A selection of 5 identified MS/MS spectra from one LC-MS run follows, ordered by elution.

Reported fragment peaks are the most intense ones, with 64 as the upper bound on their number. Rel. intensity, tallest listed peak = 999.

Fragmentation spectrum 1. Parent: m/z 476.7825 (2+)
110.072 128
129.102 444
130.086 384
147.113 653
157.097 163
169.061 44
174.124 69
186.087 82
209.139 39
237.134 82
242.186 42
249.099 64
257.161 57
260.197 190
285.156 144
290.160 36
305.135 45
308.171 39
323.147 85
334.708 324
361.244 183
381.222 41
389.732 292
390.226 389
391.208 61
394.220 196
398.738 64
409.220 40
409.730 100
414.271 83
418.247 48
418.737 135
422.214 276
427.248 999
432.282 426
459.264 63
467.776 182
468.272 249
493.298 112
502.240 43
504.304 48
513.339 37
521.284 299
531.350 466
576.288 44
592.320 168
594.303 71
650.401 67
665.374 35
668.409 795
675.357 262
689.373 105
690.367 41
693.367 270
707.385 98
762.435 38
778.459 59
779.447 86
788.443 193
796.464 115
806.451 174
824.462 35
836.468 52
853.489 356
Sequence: VGQHVATLK 99%
Peak assignments: [(110.072, "imm H"), (129.102, "a2"), (130.086, "y1-NH3"), (147.113, "y1"), (157.097, "b2"), (186.087, "internal-GQ"), (209.139, "internal-HV-CO"), (237.134, "internal-HV"), (242.186, "y2-H2O"), (257.161, "a3"), (260.197, "y2"), (285.156, "b3"), (308.171, "internal-HVA"), (323.147, "internal-GQH"), (334.708, "y6 2+"), (361.244, "y3"), (389.732, "y7-H2O 2+"), (390.226, "y7-NH3 2+"), (394.220, "a4"), (398.738, "y7 2+"), (409.220, "internal-HVAT"), (414.271, "y4-H2O"), (418.247, "y8-H2O 2+"), (418.737, "y8-NH3 2+"), (422.214, "b4"), (427.248, "y8 2+"), (432.282, "y4"), (467.776, "p-H2O 2+"), (468.272, "p-NH3 2+"), (513.339, "y5-H2O"), (521.284, "b5"), (531.350, "y5"), (592.320, "b6"), (650.401, "y6-H2O"), (665.374, "a7"), (668.409, "y6"), (675.357, "b7-H2O"), (693.367, "b7"), (778.459, "y7-H2O"), (779.447, "y7-NH3"), (788.443, "b8-H2O"), (796.464, "y7"), (806.451, "b8"), (836.468, "y8-NH3"), (853.489, "y8")]

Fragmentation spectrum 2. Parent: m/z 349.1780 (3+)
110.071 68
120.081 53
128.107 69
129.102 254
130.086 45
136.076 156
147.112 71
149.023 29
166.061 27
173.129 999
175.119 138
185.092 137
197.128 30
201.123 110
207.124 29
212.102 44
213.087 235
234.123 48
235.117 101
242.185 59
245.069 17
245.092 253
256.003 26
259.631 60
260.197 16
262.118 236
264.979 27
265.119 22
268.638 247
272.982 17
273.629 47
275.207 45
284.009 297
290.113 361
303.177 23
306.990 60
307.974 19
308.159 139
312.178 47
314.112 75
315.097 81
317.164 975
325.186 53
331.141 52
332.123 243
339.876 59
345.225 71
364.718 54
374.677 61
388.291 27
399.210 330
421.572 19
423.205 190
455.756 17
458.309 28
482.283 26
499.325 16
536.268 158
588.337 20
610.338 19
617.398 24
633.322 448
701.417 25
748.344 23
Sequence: SIPDPHSHR 99%
Peak assignments: [(110.071, "imm H"), (173.129, "a2"), (175.119, "y1"), (185.092, "internal-PD-CO"), (201.123, "b2"), (207.124, "internal-PH-CO"), (213.087, "internal-PD"), (235.117, "internal-PH"), (259.631, "y4-H2O 2+"), (268.638, "y4 2+"), (308.159, "y5-H2O 2+"), (312.178, "y2"), (317.164, "y5 2+"), (374.677, "y6 2+"), (399.210, "y3"), (423.205, "y7 2+"), (536.268, "y4"), (633.322, "y5"), (748.344, "y6")]

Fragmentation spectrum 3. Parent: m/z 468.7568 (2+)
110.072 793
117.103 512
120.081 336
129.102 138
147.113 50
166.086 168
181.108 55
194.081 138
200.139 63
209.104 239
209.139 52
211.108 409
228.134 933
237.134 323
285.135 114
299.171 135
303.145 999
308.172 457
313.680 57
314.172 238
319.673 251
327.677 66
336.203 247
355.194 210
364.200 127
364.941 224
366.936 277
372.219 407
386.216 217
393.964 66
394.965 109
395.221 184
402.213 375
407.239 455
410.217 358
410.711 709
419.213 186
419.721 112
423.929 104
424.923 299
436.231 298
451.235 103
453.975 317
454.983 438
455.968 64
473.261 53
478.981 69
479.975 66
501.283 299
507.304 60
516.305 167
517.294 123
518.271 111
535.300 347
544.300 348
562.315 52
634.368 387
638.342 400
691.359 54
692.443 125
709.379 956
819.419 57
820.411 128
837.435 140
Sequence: VQAHVVHF 99%
Peak assignments: [(110.072, "imm H"), (120.081, "imm F"), (166.086, "y1"), (181.108, "internal-AH-CO"), (200.139, "a2"), (209.104, "internal-AH"), (209.139, "internal-HV-CO"), (211.108, "b2-NH3"), (228.134, "b2"), (237.134, "internal-HV"), (285.135, "y2-H2O"), (299.171, "b3"), (303.145, "y2"), (308.172, "internal-AHV"), (319.673, "y5 2+"), (336.203, "internal-HVV"), (355.194, "y6 2+"), (386.216, "b7 2+"), (402.213, "y3"), (407.239, "internal-AHVV"), (410.711, "y7-NH3 2+"), (436.231, "b4"), (473.261, "internal-HVVH"), (501.283, "y4"), (507.304, "a5"), (517.294, "b5-H2O"), (518.271, "b5-NH3"), (535.300, "b5"), (634.368, "b6"), (638.342, "y5"), (709.379, "y6"), (820.411, "y7-NH3"), (837.435, "y7")]

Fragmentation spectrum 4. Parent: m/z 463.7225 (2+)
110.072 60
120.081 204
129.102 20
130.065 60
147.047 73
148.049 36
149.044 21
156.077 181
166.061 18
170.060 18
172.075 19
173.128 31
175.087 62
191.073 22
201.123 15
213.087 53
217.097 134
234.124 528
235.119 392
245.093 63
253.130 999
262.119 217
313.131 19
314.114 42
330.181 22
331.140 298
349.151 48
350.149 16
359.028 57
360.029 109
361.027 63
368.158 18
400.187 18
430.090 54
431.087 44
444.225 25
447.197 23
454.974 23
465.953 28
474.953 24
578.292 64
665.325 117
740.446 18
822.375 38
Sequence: NFSIPDPH 98%
Peak assignments: [(110.072, "imm H"), (120.081, "imm F"), (156.077, "y1"), (173.128, "internal-SI-CO"), (201.123, "internal-SI"), (213.087, "internal-PD"), (234.124, "a2"), (235.119, "y2-H2O"), (245.093, "b2-NH3"), (253.130, "y2"), (262.119, "b2"), (331.140, "b3-H2O"), (349.151, "b3"), (350.149, "y3-H2O"), (368.158, "y3"), (444.225, "b4-H2O"), (447.197, "y4-H2O"), (578.292, "y5"), (665.325, "y6")]

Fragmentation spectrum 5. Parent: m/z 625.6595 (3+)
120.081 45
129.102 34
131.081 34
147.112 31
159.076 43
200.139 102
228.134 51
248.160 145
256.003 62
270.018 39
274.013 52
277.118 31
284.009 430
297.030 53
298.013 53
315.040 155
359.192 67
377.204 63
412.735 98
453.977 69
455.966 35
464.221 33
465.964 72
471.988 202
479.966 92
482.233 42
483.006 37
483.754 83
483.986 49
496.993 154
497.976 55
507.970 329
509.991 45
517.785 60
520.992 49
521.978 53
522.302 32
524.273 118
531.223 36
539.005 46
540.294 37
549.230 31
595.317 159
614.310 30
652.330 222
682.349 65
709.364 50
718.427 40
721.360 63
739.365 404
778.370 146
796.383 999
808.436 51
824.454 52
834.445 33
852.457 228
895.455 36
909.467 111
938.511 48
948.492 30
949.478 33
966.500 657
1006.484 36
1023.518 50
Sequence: ASVSHLSGLNIGSGAFETK 99%
Peak assignments: [(120.081, "imm F"), (129.102, "y1-H2O"), (131.081, "a2"), (147.112, "y1"), (159.076, "b2"), (200.139, "internal-LN-CO"), (228.134, "internal-LN"), (248.160, "y2"), (277.118, "internal-FE"), (359.192, "y3-H2O"), (377.204, "y3"), (464.221, "b5-H2O"), (482.233, "b5"), (483.754, "b10 2+"), (524.273, "y4"), (540.294, "b11 2+"), (595.317, "b6"), (652.330, "y6"), (682.349, "b7"), (721.360, "b8-H2O"), (739.365, "b8"), (778.370, "y8-H2O"), (796.383, "y8"), (834.445, "b9-H2O"), (852.457, "b9"), (909.467, "y9"), (938.511, "a10"), (948.492, "b10-H2O"), (949.478, "b10-NH3"), (966.500, "b10"), (1006.484, "y10-NH3"), (1023.518, "y10")]

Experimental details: Derived from Homo sapiens. Peptide fragmentation: HCD.